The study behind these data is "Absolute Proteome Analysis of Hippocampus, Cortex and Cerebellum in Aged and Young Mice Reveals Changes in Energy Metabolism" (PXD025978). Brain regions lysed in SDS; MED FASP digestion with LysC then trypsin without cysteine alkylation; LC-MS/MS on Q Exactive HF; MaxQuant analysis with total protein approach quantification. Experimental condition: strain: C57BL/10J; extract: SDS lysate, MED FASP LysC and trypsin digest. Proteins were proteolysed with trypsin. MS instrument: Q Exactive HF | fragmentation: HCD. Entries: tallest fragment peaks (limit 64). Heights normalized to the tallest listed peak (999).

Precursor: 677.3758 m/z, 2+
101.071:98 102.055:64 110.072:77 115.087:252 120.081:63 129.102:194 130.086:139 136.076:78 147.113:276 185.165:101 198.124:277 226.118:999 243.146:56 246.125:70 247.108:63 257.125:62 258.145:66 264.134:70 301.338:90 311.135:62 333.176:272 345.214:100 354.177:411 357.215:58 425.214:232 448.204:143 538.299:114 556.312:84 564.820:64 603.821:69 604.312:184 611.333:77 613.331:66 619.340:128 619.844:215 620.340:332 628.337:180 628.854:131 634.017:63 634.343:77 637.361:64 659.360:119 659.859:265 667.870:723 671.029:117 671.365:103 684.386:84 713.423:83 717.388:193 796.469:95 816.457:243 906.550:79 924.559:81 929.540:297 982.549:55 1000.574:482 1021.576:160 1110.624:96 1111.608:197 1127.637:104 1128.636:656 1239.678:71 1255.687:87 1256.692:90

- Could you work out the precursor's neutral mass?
  Taking the proton mass 1.00728 off the m/z and then multiplying by 2 gives 1352.737 Da.

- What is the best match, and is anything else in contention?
  PQQALVIRDGEK
How sure: confident

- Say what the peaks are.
  - b2+, 226.12
- y10+, 1128.64
- y9+, 1000.57
- b3+, 354.18
- b6-NH3+, 620.34
- y8+, 929.54
- a2+, 198.12
- y1+, 147.11
- y3+, 333.18
- y7+, 816.46
- b4+, 425.21
- y11-H2O++, 619.84
- y10-NH3+, 1111.61
- y1-H2O+, 129.10
- y6+, 717.39
- b9+, 1021.58
- y4+, 448.20
- y1-NH3+, 130.09
- y11++, 628.85
- b5+, 538.30
- imm. Q, 101.07
- y10-H2O+, 1110.62
- y11+, 1256.69
- y10-NH3++, 556.31
- b8+, 906.55
- y11-NH3+, 1239.68
- y2-H2O+, 258.15
- y10++, 564.82
- b6+, 637.36
- imm. E, 102.06
- internal QQ, 257.13

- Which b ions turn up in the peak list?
  b2, b3, b4, b5, b6, b8 and b9.

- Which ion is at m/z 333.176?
  m/z 333.176 is labelled y3+, which refers to the last 3 residues (GEK), charge 1+.

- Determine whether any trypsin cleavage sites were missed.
  Missed cleavages: 1; C-terminal to R8.

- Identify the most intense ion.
  The ion at m/z 226.118 is b2+, corresponding to the first 2 residues (PQ), charge 1+.